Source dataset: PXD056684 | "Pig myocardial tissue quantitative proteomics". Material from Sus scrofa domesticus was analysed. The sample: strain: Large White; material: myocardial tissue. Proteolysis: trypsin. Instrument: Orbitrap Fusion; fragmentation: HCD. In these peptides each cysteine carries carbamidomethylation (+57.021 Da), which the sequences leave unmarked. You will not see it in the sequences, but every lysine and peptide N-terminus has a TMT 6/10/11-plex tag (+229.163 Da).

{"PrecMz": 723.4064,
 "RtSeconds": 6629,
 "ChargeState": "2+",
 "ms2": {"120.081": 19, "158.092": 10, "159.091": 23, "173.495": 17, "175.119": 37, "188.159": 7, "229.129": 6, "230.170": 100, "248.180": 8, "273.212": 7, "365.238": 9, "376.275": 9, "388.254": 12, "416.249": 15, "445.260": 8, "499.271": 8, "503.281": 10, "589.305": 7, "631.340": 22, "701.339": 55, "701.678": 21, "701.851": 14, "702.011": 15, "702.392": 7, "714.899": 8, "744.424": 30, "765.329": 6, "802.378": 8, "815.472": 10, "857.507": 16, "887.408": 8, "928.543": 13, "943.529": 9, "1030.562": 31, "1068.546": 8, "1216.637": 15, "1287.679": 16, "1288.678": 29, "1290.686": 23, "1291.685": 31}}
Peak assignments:
m/z 158.092: y1-NH3
m/z 159.091: immonium W
m/z 175.119: y1
m/z 229.129: y2-NH3
m/z 230.170: cleaved tag
m/z 388.254: a1
m/z 416.249: b1
m/z 503.281: b2
m/z 589.305: y6
m/z 631.340: b3
m/z 702.392: y7
m/z 714.899: precursor-NH3²⁺
m/z 744.424: b4
m/z 815.472: y8
m/z 857.507: b5
m/z 928.543: b6
m/z 943.529: y9
m/z 1030.562: y10
Rank 1: WSQLLANSAAR, probability 0.99
PTMs: only the fixed ones; Elemental formula: C61[13C]4H105N18[15N]O18; Bond coverage: 7 of 10; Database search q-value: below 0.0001; Organism: Sus scrofa; Stretches of unproven order: N7-A10